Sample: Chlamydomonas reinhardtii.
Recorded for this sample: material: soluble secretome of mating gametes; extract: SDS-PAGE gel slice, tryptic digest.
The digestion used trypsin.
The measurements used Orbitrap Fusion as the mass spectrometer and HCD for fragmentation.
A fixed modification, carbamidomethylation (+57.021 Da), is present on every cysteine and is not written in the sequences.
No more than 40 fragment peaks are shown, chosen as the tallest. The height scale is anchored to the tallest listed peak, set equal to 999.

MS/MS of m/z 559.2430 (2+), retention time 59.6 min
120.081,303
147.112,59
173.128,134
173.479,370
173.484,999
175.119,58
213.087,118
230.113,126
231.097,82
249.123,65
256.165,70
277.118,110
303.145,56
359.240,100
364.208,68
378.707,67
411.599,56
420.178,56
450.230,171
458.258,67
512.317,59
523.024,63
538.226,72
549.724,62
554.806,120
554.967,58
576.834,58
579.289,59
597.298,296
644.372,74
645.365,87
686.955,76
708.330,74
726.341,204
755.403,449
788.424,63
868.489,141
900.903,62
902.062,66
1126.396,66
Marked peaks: {"y(1)": 175.119, "y(4)": 450.230, "y(5)": 597.298, "y(6)": 726.341, "y(5)-H2O": 579.289, "y(6)-H2O": 708.330, "immonium F": 120.081}
Potential peptides:
1. EDFEFSTSR [0.99]
Formula: C48H68N12O19
Theoretical neutral mass: 1116.4724 Da
Matched intensity: 22%
Bonds covered: 4 of 8
Source protein: Peptidyl-prolyl cis-trans isomerase (CHLRE_07g350400v5, A0A2K3DL91)
Species: Chlamydomonas reinhardtii